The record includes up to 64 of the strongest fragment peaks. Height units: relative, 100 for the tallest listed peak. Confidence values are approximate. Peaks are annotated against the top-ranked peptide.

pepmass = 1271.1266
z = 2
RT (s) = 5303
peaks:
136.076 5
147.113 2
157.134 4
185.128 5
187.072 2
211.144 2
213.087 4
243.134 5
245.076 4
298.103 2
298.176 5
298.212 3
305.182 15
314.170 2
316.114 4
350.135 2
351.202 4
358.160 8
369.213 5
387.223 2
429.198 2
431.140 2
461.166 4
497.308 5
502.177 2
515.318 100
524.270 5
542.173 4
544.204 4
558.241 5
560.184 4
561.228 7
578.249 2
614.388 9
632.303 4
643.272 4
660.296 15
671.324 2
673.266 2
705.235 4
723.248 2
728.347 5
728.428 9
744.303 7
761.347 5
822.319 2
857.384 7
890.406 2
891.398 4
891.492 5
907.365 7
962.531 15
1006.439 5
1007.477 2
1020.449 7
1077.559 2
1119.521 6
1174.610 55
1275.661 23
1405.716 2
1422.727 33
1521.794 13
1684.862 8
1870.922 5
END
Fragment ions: [(147.113, "y1 +K"), (305.182, "y3 +SA"), (515.318, "y5 +PL"), (614.388, "y6 +V"), (728.428, "y7 +N"), (891.492, "y8 +Y"), (962.531, "y9 +A"), (1077.559, "y10 +D"), (1174.610, "y11 +P"), (1275.661, "y12 +T"), (1422.727, "y13 +F"), (1521.794, "y14 +V"), (1684.862, "y15 +Y"), (1870.922, "y17 +GE"), (185.128, "b2 +AL"), (298.212, "b3 +I"), (671.324, "b6 +EDE"), (728.347, "b7 +G"), (857.384, "b8 +E"), (1020.449, "b9 +Y"), (1119.521, "b10 +V"), (497.308, "y5-H2O"), (524.270, "b5-H2O"), (157.134, "a2"), (187.072, "EG internal"), (211.144, "PL internal"), (213.087, "PD internal"), (243.134, "IE internal"), (245.076, "ED internal"), (298.103, "EGE-H2O internal"), (298.176, "PLS internal"), (316.114, "EGE internal"), (350.135, "GEY internal"), (358.160, "IED internal"), (369.213, "PLSA internal"), (431.140, "EDEG internal"), (561.228, "PDAYN internal"), (660.296, "PDAYNV internal"), (136.076, "imm(Y)")]
Top hit: ALIEDEGEYVFTPDAYNVPLSAK - 99%
Modifications: none; Chemical formula: C116H173N25O39; Calculated monoisotopic mass: 2540.2323 Da; Precursor error: +2.5 ppm; Intensity explained: 82%; Bond coverage: 17 of 22; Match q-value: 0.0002; Protein match: Myosin-binding protein C, slow-type (Mybpc1, A0A571BEN1); Species: Mus musculus; Peptide ends: one end was not made by the enzyme; Residues whose order the peaks leave open: A1-L2, E4-E6, P19-L20, S21-A22

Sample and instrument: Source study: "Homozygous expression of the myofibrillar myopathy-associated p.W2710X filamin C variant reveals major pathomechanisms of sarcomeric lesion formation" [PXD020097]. Origin (species): Mus musculus. The sample: material: soleus muscle fiber sarcoplasm, laser-microdissected; extract: tryptic digest. The proteins underwent trypsin digestion. For these measurements the instrument was Q Exactive.